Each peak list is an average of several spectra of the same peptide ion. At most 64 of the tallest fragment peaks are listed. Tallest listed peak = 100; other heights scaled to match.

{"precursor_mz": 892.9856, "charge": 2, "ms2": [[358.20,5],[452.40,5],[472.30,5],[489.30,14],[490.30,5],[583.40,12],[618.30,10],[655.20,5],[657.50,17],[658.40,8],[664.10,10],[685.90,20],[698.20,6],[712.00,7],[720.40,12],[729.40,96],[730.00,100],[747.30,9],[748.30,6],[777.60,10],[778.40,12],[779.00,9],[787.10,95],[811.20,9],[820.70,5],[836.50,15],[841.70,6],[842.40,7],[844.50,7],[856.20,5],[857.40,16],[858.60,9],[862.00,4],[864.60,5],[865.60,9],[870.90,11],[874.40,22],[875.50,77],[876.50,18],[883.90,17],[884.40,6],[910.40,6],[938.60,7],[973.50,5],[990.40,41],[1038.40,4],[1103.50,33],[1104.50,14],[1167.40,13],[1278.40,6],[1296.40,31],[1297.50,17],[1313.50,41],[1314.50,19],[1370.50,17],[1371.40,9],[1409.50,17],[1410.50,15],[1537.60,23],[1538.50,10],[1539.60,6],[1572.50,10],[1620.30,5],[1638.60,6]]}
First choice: IVDSGPILDKEELQTK
Probability: 0.99
Chemical formula: C78H133N19O28
Matched intensity: 72%
Bonds covered: 14 of 15
Fragment assignments: y4 = 489.30; y5 = 618.30; y6 = 747.30; y7 = 875.50; y8 = 990.40; y9 = 1103.50; y11 = 1313.50; y11²⁺ = 657.50; y12 = 1370.50; y12²⁺ = 685.90; y13²⁺ = 729.40; y14 = 1572.50; y14²⁺ = 787.10; y15²⁺ = 836.50; b9 = 910.40; b10 = 1038.40; b11 = 1167.40; b12 = 1296.40; b13 = 1409.50; b14 = 1537.60; b15 = 1638.60; y3-H2O = 358.20; y7-H2O = 857.40; y13-H2O²⁺ = 720.40; b7-H2O = 664.10; b12-H2O = 1278.40; parent-H2O²⁺ = 883.90; y4 M+1 = 490.30; y6 M+1 = 748.30; y7-H2O M+1 = 858.60; y7 M+1 = 876.50; y9 M+1 = 1104.50; b12 M+1 = 1297.50; y11 M+1 = 1314.50; y12 M+1 = 1371.40; b13 M+1 = 1410.50; b14 M+1 = 1538.50

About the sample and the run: Taxonomy: Schizosaccharomyces pombe. Method used for fragmentation: CID. Low-resolution MS/MS; allow 0.5 m/z on fragment masses.